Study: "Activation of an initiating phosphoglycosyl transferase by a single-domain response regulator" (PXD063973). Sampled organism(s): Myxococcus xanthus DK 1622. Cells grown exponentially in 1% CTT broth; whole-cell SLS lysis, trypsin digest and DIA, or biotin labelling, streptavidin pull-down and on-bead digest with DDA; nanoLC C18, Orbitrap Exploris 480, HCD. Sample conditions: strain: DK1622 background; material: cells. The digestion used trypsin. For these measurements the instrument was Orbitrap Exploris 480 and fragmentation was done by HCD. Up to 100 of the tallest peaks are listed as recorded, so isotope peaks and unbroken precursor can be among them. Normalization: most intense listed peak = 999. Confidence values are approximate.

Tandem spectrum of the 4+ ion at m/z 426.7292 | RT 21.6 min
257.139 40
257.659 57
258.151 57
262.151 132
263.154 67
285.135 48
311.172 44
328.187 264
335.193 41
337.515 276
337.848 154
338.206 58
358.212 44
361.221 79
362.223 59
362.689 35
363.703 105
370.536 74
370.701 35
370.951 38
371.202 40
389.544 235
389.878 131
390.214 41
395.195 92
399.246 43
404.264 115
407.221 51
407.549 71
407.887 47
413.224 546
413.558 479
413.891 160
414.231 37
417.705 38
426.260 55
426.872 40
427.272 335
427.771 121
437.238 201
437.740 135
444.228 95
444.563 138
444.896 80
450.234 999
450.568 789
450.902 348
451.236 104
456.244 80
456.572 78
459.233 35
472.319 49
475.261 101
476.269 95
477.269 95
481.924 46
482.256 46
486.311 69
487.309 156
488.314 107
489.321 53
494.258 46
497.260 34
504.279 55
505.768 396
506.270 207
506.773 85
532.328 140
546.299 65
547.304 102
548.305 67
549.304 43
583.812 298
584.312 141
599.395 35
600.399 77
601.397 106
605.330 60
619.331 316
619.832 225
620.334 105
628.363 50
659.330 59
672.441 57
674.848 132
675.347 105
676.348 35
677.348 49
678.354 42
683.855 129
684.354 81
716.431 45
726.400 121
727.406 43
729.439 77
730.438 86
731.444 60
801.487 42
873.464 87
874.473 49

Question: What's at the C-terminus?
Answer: Arginine, i.e. R.

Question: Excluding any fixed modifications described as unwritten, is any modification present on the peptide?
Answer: Modified: yes (cyclisation to pyroglutamate on the N-terminus).

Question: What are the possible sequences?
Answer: (pyro)-QLLEAGVHFGHQTKR
How sure: 0.99

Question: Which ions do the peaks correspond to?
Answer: 404.264 y3, 335.193 y5^2, 726.400 y6, 363.703 y6^2, 873.464 y7, 437.238 y7^2, 505.768 y8^2, 337.515 y8^3, 370.536 y9^3, 583.812 y10^2, 389.544 y10^3, 619.331 y11^2, 413.224 y11^3, 683.855 y12^2, 370.701 y13^4, 338.206 b3, 257.659 y4-H2O^2, 258.151 y4-NH3^2, 497.260 y8-NH3^2, 546.299 y9-H2O^2, 674.848 y12-H2O^2, 677.348 b7-NH3, 407.221 b8-H2O^2, 257.139 int(HF-CO), 285.135 int(HF), 337.848 y8^3 13C, 370.951 y13^4 13C, 371.202 y13^4 13C2, 389.878 y10^3 13C, 390.214 y10^3 13C2, 413.558 y11^3 13C, 413.891 y11^3 13C2, 437.740 y7^2 13C, 506.270 y8^2 13C, 506.773 y8^2 13C2, 584.312 y10^2 13C, 619.832 y11^2 13C, 620.334 y11^2 13C2, 675.347 y12-H2O^2 13C, 678.354 b7-NH3 13C, 684.354 y12^2 13C, 727.406 y6 13C, 874.473 y7 13C